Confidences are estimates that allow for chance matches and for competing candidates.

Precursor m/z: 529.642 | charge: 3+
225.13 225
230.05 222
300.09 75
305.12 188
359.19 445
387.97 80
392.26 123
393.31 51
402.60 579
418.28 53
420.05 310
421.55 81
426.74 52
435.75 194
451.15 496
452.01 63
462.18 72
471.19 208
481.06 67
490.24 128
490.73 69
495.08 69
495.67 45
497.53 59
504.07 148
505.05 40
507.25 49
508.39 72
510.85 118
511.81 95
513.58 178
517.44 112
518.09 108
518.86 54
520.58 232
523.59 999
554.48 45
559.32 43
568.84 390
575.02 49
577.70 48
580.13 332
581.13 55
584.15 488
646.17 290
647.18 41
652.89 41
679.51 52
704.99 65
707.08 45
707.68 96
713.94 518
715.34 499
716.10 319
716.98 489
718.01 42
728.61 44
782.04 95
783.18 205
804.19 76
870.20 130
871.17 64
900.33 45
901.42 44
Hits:
#1 [TMTpro]-DIIHSHEK[TMTpro] 99%
PTMs: a TMTpro tag on the N-terminus and a TMTpro tag on K8
Calculated monoisotopic mass: 1585.9073 Da
Intensity explained: 52%
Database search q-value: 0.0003
Order not fixed by the main ion series: none
Fragment annotation:
ion	m/z
y3^2+	359.19
b4^2+	392.26
y4^2+	402.60
b1	420.05
b5^2+	435.75
y1	451.15
y1 iso1	452.01
y5^2+	471.19
b6^2+	504.07
parent-H2O^3+	523.59
b7^2+	568.84
y2	580.13
y2 iso1	581.13
y7^2+	584.15
b3	646.17
b3 iso1	647.18
b4	783.18
y4	804.19
b5	870.20
b5 iso1	871.17

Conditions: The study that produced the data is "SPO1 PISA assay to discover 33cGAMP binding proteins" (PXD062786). The sample derives from Bacillus phage SPO1. Experimental condition: material: phage-infected cell lysate; extract: soluble protein after heat treatment (PISA); multiplexed conditions: buffer control, 3′3′-cGAMP 200 µM, 3′3′-cGG 200 µM; heat gradient 48–58 °C. Enzymatic digestion was performed using trypsin. Peptides were fragmented with CID and the spectra were recorded on Orbitrap Eclipse. MS2 resolution: low (0.5 m/z tolerance).